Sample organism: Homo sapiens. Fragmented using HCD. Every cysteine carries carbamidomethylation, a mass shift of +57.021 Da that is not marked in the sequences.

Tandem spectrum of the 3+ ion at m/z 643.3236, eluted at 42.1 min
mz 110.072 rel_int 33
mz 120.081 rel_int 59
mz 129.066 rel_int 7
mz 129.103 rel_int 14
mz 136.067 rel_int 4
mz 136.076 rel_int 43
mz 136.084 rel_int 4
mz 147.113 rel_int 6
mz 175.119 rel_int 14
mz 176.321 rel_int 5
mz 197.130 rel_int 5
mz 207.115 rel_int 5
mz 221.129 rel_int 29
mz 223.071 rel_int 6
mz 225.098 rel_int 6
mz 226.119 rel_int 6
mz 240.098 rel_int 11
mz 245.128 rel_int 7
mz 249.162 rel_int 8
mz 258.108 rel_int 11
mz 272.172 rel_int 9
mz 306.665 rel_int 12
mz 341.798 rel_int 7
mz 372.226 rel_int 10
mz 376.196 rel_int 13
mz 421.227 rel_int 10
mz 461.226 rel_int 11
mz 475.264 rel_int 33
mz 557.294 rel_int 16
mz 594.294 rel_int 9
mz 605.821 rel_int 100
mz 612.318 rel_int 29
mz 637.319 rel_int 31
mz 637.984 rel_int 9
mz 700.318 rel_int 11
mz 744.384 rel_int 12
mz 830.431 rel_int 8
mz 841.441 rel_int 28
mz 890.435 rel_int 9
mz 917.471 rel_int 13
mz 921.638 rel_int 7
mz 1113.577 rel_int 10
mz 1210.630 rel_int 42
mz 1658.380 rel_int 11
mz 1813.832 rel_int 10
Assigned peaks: y1 = 175.12; y3 = 376.20; y4 = 475.26; y5 = 612.32; y5²⁺ = 306.67; y7 = 830.43; y8 = 917.47; y10 = 1113.58; y10²⁺ = 557.29; y11 = 1210.63; y11²⁺ = 605.82; b2 = 258.11; b2-H2O = 240.10; b6-H2O = 700.32; p-H2O³⁺ = 637.32; internal PV = 197.13; internal SH = 225.10; internal VSHH = 461.23; imm H = 110.07; imm F = 120.08
Rank 1: EQVSHHPPVSAFHVSNR (99%)
Intensity explained: 63%
From protein: Oxysterol-binding protein-related protein 5 (OSBPL5, Q9H0X9)
Precursor neutral mass: 1926.949 Da
Residues whose order the peaks leave open: E1-Q2, V3-H6, P8-V9, A11-F12, S15-N16